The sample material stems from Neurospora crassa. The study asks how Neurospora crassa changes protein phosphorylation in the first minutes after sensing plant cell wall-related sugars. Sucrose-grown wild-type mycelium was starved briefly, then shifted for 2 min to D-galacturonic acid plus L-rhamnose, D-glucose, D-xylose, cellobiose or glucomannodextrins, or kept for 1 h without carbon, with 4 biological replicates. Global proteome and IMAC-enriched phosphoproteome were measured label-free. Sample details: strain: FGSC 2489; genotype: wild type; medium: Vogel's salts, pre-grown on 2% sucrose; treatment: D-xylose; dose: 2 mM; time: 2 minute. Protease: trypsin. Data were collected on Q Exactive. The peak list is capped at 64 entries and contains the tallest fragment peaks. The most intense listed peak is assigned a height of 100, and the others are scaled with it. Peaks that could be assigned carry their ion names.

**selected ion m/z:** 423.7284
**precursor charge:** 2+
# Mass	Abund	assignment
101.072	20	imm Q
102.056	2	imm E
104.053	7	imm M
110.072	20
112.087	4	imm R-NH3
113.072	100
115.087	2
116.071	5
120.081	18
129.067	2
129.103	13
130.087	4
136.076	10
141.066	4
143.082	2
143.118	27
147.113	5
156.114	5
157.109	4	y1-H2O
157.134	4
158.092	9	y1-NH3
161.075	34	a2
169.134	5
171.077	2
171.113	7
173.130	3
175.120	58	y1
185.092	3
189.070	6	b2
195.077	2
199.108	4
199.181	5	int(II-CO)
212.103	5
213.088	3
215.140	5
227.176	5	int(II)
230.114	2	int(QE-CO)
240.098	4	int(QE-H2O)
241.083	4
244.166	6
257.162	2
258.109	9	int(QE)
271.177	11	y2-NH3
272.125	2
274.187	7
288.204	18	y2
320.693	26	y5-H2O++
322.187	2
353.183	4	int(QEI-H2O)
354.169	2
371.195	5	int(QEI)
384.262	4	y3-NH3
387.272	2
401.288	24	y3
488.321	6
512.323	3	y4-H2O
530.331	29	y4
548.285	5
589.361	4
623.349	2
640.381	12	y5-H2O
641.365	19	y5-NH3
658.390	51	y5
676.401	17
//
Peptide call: GMQEIIR
Est. probability: 99%
Mods: none; Elemental formula: C35H63N11O11S; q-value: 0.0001; Organism: Neurospora crassa; Neutral mass: 845.442 Da